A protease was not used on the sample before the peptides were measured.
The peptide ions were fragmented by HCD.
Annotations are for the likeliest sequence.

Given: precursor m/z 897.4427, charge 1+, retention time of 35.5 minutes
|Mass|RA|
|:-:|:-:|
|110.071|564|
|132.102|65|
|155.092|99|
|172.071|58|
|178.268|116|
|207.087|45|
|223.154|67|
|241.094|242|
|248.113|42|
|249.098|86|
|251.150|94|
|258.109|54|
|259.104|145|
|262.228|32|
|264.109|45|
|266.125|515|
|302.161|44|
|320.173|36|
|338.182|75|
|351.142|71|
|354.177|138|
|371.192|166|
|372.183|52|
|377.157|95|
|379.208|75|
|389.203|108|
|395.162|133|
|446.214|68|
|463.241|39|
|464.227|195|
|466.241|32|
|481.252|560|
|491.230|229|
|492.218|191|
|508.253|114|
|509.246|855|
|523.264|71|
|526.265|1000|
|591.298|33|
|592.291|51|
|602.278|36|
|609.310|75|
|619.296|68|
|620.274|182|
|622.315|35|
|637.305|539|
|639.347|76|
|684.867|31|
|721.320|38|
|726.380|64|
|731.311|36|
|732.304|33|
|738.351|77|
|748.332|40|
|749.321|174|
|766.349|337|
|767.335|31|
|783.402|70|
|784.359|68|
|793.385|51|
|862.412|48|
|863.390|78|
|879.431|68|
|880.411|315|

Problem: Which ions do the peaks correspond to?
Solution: y1 +L (132.102), y3 +QE (389.203), y4 +H (526.265), y5 +L (639.347), y6 +S (726.380), y7 +G (783.402), b2 +NG (172.071), b3 +S (259.104), b4 +L (372.183), b5 +H (509.246), b6 +Q (637.305), b7 +E (766.349), y3-H2O (371.192), y4-H2O (508.253), y5-NH3 (622.315), b4-H2O (354.177), b5-H2O (491.230), b5-NH3 (492.218), b6-H2O (619.296), b6-NH3 (620.274), b7-H2O (748.332), b7-NH3 (749.321), a5 (481.252), a6 (609.310), a7 (738.351), parent-H2O (879.431), parent-NH3 (880.411), internal LH-CO (223.154), internal LH (251.150), internal QE (258.109), internal HQ (266.125), internal SLH-H2O (320.173), internal SLH (338.182), internal LHQ (379.208), internal SLHQ (466.241), imm. H (110.071)

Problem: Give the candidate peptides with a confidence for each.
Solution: NGSLHQEL
Estimated confidence: secure
Alternative assignments: none

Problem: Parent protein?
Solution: DENN domain-containing protein 3 (DENND3, A2RUS2), residues 1058 to 1065.

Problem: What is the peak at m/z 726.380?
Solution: What appears at m/z 726.380 is y6, namely the last 6 residues (SLHQEL), charge 1+.

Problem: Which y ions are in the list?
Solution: y1, y3, y4, y5, y6 and y7.